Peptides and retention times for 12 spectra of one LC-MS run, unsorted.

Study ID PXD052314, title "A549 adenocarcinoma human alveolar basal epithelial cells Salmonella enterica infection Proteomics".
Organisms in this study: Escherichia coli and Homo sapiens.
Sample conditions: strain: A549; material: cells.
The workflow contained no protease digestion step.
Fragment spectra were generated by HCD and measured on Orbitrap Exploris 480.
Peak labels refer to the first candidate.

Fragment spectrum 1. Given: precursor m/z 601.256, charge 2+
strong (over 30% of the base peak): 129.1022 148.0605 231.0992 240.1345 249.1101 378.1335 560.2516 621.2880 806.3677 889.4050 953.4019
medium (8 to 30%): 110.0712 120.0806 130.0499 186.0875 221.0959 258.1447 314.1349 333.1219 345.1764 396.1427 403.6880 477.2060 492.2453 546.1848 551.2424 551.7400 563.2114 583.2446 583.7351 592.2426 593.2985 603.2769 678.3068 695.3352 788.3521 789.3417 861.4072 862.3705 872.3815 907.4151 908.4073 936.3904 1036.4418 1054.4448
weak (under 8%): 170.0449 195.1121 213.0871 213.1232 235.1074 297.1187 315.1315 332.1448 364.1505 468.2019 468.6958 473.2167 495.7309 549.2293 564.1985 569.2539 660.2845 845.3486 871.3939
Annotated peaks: y1 at 148.06; y2 at 249.11; y3 at 396.14; b2 at 258.14; b3 at 345.18; b4 at 492.25; b5 at 621.29; b6 at 678.31; b7 at 806.37; b7++ at 403.69; b8 at 953.40; b8++ at 477.21; b9 at 1054.44; y1-H2O at 130.05; y2-H2O at 231.10; y3-CH4SO at 332.14; y3-H2O at 378.13; y5-H2O at 563.21; y5-NH3 at 564.20; b2-H2O at 240.13; b5-H2O at 603.28; b7-H2O at 788.35; b7-NH3 at 789.34; b8-CH4SO at 889.41; b8-H2O++ at 468.20; b8-NH3++ at 468.70; b9-H2O at 1036.44; precursor-CH4SO++ at 569.25; GQ internal at 186.09; SF internal at 235.11; EGQ-H2O internal at 297.12; EGQ internal at 315.13; GQM[+15.9949] internal at 333.12; ESF internal at 364.15; F immonium at 120.08
Matches:
* KESFEGQM[+15.9949]TE (confident)
Recorded at 18.9 min

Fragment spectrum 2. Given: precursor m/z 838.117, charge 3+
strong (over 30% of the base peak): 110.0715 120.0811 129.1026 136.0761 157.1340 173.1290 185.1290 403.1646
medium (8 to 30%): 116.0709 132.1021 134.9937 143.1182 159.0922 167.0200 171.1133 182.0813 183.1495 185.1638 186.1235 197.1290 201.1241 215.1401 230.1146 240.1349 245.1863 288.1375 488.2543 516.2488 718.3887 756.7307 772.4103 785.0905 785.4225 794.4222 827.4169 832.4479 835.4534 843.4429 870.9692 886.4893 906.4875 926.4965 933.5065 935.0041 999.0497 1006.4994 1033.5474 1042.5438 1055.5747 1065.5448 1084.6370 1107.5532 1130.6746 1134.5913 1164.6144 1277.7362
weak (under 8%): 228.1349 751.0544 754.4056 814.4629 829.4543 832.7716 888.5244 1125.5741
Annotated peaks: y1 at 132.10; y2 at 245.19; y8 at 888.52; y11 at 1130.67; y12 at 1277.74; y15++ at 835.45; y16++ at 870.97; y17++ at 935.00; y18++ at 999.05; y21++ at 1164.61; b2 at 185.13; b3 at 288.14; b4 at 403.16; b5 at 516.25; b7 at 772.41; b8 at 843.44; b9 at 1006.50; b10 at 1107.55; b21++ at 1134.59; y17-NH3++ at 926.50; b7-H2O at 754.41; b21-H2O++ at 1125.57; a2 at 157.13; a5 at 488.25; precursor-NH3+++ at 832.45; SL-CO internal at 173.13; GK internal at 186.12; SL internal at 201.12; TQ internal at 230.11; F immonium at 120.08; Y immonium at 136.08
Matches:
* ALCDIKQAYTQFGGKRPFGVSLL (confident)
Recorded at 77.2 min

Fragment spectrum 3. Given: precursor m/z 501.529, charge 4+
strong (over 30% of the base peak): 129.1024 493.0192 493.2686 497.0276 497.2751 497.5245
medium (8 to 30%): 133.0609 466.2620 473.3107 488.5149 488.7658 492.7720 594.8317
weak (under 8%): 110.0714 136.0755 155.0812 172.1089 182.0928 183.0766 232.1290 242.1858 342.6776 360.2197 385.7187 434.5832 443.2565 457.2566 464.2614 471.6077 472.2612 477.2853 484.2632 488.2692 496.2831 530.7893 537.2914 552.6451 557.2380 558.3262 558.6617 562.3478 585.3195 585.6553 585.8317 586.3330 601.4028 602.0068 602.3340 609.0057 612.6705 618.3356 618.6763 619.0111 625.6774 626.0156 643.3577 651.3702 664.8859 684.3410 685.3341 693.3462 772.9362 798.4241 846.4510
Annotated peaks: y1 at 133.06; y2 at 232.13; y3 at 360.22; y4 at 473.31; y5 at 601.40; y8++ at 466.26; y9++ at 530.79; y10++ at 594.83; y11++ at 651.37; y11+++ at 434.58; y12+++ at 477.29; y13++ at 772.94; y14+++ at 558.33; y15+++ at 602.01; y16+++ at 625.68; y8-H2O++ at 457.26; y10-H2O++ at 585.83; b2-H2O at 182.09; b2-NH3 at 183.08; b5-NH3 at 557.24; b6-H2O at 684.34; b6-NH3 at 685.33; b6-H2O++ at 342.68; b7-NH3 at 798.42; b12-NH3++ at 693.35; a2 at 172.11; precursor-H2O++++ at 497.03; precursor-NH3++++ at 497.28; KI internal at 242.19; precursor-NH3++++ isotope at 497.52; y14+++ isotope at 558.66; y10-H2O++ isotope at 586.33; y16+++ isotope at 626.02
Matches:
* QAMKDKIKENSEKIKVN (confident)
Recorded at 24.8 min

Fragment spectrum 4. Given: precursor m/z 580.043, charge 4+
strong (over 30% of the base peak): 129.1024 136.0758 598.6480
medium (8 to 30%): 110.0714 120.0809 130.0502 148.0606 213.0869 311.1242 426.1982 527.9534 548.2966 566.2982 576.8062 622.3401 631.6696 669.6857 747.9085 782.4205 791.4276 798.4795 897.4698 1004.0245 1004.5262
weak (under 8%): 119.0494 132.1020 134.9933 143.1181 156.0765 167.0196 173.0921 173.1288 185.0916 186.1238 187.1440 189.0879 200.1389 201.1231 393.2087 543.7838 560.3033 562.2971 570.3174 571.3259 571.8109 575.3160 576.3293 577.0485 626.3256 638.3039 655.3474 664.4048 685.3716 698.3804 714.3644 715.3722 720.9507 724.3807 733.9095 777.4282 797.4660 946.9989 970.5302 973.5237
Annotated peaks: y1 at 148.06; y2 at 311.12; b3++ at 201.12; b11++ at 698.38; b12++ at 747.91; b13++ at 791.43; b13+++ at 527.95; b14+++ at 560.30; b15++ at 897.47; b15+++ at 598.65; b16++ at 947.00; b16+++ at 631.67; b17++ at 1004.02; b17+++ at 669.69; y1-H2O at 130.05; b13-H2O++ at 782.42; SP internal at 185.09; PD internal at 213.09; PDVN internal at 426.20; H immonium at 110.07; Y immonium at 136.08; b17++ isotope at 1004.53
Matches:
* RIMQIHSRKMNVSPDVNYE (confident)
Recorded at 36.3 min

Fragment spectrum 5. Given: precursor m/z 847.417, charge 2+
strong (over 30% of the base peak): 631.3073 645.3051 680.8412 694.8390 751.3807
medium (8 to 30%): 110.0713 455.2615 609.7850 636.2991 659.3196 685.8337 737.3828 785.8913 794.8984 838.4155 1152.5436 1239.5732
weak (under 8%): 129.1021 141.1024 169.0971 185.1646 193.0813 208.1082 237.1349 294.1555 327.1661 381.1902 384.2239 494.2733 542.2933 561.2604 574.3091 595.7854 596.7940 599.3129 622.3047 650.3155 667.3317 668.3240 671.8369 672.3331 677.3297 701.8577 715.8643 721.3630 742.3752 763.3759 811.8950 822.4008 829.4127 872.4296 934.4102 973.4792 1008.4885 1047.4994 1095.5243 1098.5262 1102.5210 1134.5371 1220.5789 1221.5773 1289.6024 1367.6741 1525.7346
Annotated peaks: y2 at 193.08; y5 at 542.29; y6 at 599.31; y8 at 872.43; y9 at 973.48; y10 at 1102.52; y11 at 1239.57; y12 at 1367.67; y14 at 1525.73; y14++ at 763.38; y15++ at 811.90; b2 at 169.10; b4 at 327.17; b5 at 455.26; b7 at 721.36; b8 at 822.40; b9 at 1008.49; b10 at 1095.52; b11 at 1152.54; b12 at 1289.60; b12++ at 645.31; b13++ at 694.84; b14++ at 751.38; b15++ at 794.90; y11-H2O at 1221.58; b3-H2O at 208.11; b6-H2O at 574.31; b11-H2O at 1134.54; b12-H2O++ at 636.30; b13-H2O++ at 685.83; b14-H2O++ at 742.38; b15-H2O++ at 785.89; a2 at 141.10; precursor-H2O++ at 838.42; HV internal at 237.13; GHV internal at 294.16; SGHV internal at 381.19; PGTK internal at 384.22; H immonium at 110.07
Matches:
* APGTKHETWSGHVISS (confident)
Recorded at 28.3 min

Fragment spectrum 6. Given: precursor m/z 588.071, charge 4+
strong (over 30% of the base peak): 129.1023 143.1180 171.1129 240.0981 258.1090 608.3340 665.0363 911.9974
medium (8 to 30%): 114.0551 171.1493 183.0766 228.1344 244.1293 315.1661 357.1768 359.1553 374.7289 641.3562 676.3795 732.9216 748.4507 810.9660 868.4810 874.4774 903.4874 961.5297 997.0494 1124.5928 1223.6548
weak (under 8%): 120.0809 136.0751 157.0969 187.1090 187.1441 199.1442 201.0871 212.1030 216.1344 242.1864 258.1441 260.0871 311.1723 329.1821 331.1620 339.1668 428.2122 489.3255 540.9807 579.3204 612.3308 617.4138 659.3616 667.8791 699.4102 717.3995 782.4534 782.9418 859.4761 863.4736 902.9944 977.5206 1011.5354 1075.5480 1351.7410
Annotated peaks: y5 at 617.41; y6 at 748.45; y6++ at 374.73; y7 at 863.47; y8 at 977.52; y9 at 1124.59; y10 at 1223.65; y10++ at 612.33; y11 at 1351.74; y11++ at 676.38; y12++ at 732.92; y13++ at 782.45; y14++ at 810.97; y14+++ at 540.98; y15++ at 868.48; y15+++ at 579.32; y16++ at 912.00; y16+++ at 608.33; y17++ at 961.53; y17+++ at 641.36; y18++ at 997.05; y18+++ at 665.04; b1 at 114.06; b2 at 201.09; b3 at 258.11; b4 at 357.18; b5 at 428.21; y2-H2O at 216.13; y15-H2O++ at 859.48; y16-H2O++ at 902.99; y16-NH3++ at 903.49; b2-H2O at 183.08; b3-H2O at 240.10; b4-H2O at 339.17; a4 at 329.18; GV-CO internal at 129.10; VA-CO internal at 143.12; GV internal at 157.10; VA internal at 171.11; VS internal at 187.11; GVA internal at 228.13; IK internal at 242.19; SGV internal at 244.13; AVS internal at 258.14; SDG internal at 260.09; SGVA internal at 315.17; VSDG internal at 359.16; F immonium at 120.08
Matches:
* [+42.0106]-ASGVAVSDGVIKVFNDMKVRKS (confident)
Recorded at 72.1 min

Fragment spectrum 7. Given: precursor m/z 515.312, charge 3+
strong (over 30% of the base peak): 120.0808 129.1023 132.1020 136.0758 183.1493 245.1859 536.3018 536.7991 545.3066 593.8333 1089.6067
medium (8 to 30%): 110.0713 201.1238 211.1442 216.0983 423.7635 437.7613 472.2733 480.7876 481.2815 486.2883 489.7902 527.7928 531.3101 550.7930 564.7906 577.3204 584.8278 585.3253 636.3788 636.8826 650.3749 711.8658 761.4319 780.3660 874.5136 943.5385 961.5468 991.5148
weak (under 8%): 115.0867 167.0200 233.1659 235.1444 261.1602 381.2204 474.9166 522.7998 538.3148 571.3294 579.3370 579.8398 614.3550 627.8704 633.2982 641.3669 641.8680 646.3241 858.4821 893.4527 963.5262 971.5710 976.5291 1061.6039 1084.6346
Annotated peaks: y1 at 132.10; y2 at 245.19; b6 at 761.43; b6++ at 381.22; b7 at 874.51; b7++ at 437.76; b8 at 961.55; b8++ at 481.28; b9 at 1089.61; b9++ at 545.31; b10++ at 593.83; b11++ at 650.37; b8-H2O at 943.54; b8-H2O++ at 472.27; b9-H2O++ at 536.30; b9-NH3++ at 536.80; b10-H2O++ at 584.83; b10-NH3++ at 585.33; b11-H2O++ at 641.37; b11-NH3++ at 641.87; a9 at 1061.60; PI-CO internal at 183.15; LS internal at 201.12; PI internal at 211.14; SQ internal at 216.10; IF-CO internal at 233.17; IF internal at 261.16; F immonium at 120.08
Matches:
* KSREIFLSQPILL (confident)
Recorded at 70.7 min

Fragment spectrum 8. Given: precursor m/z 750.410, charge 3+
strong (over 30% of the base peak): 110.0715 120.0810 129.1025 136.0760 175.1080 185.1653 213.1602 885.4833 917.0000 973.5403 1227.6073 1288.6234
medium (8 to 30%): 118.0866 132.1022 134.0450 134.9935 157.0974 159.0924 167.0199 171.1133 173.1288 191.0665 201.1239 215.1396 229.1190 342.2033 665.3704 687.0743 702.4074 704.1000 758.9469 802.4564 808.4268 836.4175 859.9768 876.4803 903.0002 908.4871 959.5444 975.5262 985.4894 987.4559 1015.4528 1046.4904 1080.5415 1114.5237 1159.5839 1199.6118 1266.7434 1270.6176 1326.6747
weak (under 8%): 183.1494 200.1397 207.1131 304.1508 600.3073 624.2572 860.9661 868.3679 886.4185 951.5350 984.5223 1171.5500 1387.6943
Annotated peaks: y1 at 134.05; y2 at 191.07; y3 at 304.15; b2 at 215.14; b11 at 1266.74; b12++ at 702.41; b13++ at 758.95; b14++ at 802.46; b15++ at 859.98; b16++ at 917.00; b17++ at 973.54; b16-NH3++ at 908.49; H immonium at 110.07
Matches:
* TLRTLPTLQELHLSDNLLGD (confident)
Recorded at 81.0 min

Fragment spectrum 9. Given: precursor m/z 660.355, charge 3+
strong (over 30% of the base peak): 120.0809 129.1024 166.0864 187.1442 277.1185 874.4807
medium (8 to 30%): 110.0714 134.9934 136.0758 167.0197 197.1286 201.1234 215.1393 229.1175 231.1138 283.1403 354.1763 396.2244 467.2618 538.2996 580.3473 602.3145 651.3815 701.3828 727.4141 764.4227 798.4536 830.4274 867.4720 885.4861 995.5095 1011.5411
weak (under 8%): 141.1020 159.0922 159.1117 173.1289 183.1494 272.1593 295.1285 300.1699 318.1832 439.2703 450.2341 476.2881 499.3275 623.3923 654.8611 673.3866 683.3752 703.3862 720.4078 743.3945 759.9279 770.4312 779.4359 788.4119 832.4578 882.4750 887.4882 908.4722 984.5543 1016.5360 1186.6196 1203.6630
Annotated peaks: y1 at 166.09; y2 at 295.13; y8 at 908.47; y9 at 995.51; b4 at 354.18; b5 at 467.26; b6 at 538.30; b7 at 651.38; b8 at 798.45; b9 at 885.49; b10 at 984.55; b12 at 1186.62; y2-H2O at 277.12; b5-NH3 at 450.23; b9-H2O at 867.47; a2 at 141.10; a5 at 439.27; a7 at 623.39; VE-CO internal at 201.12; VE internal at 229.12; TGL internal at 272.16; PGQ internal at 283.14; PGQL internal at 396.22; PGQLAL internal at 580.35; F immonium at 120.08
Matches:
* APGQLALFSVSDKTGLVEF (confident)
Recorded at 90.1 min

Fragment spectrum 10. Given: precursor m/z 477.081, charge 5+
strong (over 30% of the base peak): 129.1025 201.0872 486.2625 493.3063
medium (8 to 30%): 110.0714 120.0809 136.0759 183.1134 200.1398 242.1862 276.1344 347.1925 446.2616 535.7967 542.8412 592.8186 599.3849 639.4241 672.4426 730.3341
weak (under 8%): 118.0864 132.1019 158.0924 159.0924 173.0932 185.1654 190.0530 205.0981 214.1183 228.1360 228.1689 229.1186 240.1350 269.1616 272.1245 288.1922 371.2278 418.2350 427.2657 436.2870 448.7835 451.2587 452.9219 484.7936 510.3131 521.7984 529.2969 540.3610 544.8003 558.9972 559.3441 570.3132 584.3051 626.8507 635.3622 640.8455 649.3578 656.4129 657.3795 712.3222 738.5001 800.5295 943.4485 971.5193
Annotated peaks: y3 at 347.19; y4 at 446.26; y5 at 559.34; y7 at 800.53; y8++ at 436.29; y9++ at 493.31; y10++ at 542.84; y11++ at 599.38; y12++ at 656.41; b2 at 242.19; b3 at 371.23; b5 at 529.30; b9 at 971.52; b9++ at 486.26; b10++ at 535.80; b11++ at 592.82; b12++ at 649.36; y2-H2O at 201.09; y9-NH3++ at 484.79; b11-NH3++ at 584.31; b12-NH3++ at 640.85; AK internal at 200.14; VN internal at 214.12; NL internal at 228.14; VK internal at 228.17; NAKL internal at 427.27
Matches:
* LKEASKQADVNLVNAKLLVKEA (confident)
Recorded at 49.4 min

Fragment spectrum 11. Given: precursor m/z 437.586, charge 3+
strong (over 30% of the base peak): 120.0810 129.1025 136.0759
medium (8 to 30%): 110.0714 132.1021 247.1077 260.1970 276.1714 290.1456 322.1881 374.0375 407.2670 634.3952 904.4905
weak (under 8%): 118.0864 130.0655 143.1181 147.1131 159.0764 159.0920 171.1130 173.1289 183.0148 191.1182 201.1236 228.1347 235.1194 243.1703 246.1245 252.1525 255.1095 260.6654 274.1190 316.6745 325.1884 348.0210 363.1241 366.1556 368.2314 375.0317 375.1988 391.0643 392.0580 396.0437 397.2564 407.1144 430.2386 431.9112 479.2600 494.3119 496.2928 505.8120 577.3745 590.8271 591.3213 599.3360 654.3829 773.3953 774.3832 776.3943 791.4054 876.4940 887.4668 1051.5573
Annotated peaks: y1 at 132.10; y2 at 260.20; y3 at 407.27; y5 at 577.37; y6 at 634.40; b2++ at 129.10; b7 at 791.41; b8 at 904.49; b9 at 1051.56; y2-NH3 at 243.17; b3-NH3 at 368.23; b7-H2O at 773.40; b7-NH3 at 774.38; b8-NH3 at 887.47; a8 at 876.49; precursor-NH3+++ at 431.91; GI-CO internal at 143.12; GI internal at 171.11; GGI internal at 228.13; FK internal at 276.17; F immonium at 120.08; Y immonium at 136.08
Matches:
* KKQYEGGIFKI (confident)
Recorded at 42.1 min

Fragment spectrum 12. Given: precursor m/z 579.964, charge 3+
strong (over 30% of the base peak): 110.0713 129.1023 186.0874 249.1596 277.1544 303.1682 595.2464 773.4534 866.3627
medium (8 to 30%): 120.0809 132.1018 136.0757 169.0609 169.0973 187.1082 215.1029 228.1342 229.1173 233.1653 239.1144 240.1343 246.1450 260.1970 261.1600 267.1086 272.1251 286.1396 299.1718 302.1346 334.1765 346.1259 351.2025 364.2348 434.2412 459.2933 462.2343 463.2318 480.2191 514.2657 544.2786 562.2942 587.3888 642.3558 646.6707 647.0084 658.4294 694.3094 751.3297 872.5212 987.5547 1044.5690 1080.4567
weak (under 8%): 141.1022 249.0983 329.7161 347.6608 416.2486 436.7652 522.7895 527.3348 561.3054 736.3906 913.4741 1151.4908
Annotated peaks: y1 at 132.10; y2 at 260.20; y4 at 459.29; y5 at 587.39; y6 at 658.43; y6++ at 329.72; y7 at 773.45; y8 at 872.52; y8++ at 436.77; y9 at 987.55; y10 at 1044.57; y10++ at 522.79; y15++ at 736.39; b2 at 267.11; b5 at 480.22; b6 at 595.25; b7 at 694.31; b7++ at 347.66; b8 at 751.33; b9 at 866.36; b11 at 1080.46; b12 at 1151.49; b2-H2O at 249.10; a2 at 239.11; GVD internal at 272.13; VDA internal at 286.14; H immonium at 110.07
Matches:
* HEGGVDVGDVDAKAQKL (confident)
Recorded at 36.8 min